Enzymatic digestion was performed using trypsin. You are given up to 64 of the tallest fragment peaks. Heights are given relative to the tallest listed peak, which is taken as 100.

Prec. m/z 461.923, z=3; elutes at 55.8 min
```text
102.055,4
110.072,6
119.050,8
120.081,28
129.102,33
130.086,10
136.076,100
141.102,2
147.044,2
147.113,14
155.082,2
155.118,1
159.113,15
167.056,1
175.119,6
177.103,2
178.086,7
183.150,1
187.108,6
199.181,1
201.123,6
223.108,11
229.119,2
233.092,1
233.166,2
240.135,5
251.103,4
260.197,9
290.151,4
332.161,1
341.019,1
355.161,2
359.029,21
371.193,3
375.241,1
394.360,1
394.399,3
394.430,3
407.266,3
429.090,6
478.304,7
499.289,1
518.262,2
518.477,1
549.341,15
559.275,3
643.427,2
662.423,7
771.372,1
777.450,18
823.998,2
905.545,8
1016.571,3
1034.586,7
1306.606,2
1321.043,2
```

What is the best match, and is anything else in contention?
YSVEKDIAAFIK (confidence 99%)

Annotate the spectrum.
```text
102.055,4 Imm-E
110.072,6 unassigned
119.050,8 unassigned
120.081,28 Imm-F
129.102,33 y1-H2O
130.086,10 y1-NH3
136.076,100 Imm-Y
141.102,2 unassigned
147.044,2 unassigned
147.113,14 y1
155.082,2 unassigned
155.118,1 unassigned
159.113,15 internal SV-CO
167.056,1 unassigned
175.119,6 unassigned
177.103,2 unassigned
178.086,7 unassigned
183.150,1 unassigned
187.108,6 internal SV
199.181,1 unassigned
201.123,6 internal VE-CO
223.108,11 a2
229.119,2 internal VE
233.092,1 b2-H2O
233.166,2 unassigned
240.135,5 unassigned
251.103,4 b2
260.197,9 y2
290.151,4 internal AAF
332.161,1 b3-H2O
341.019,1 unassigned
355.161,2 unassigned
359.029,21 unassigned
371.193,3 internal DIAA
375.241,1 unassigned
394.360,1 unassigned
394.399,3 unassigned
394.430,3 unassigned
407.266,3 y3
429.090,6 unassigned
478.304,7 y4
499.289,1 unassigned
518.262,2 unassigned
518.477,1 unassigned
549.341,15 y5
559.275,3 unassigned
643.427,2 unassigned
662.423,7 y6
771.372,1 unassigned
777.450,18 y7
823.998,2 unassigned
905.545,8 y8
1016.571,3 y9-H2O
1034.586,7 y9
1306.606,2 unassigned
1321.043,2 unassigned
```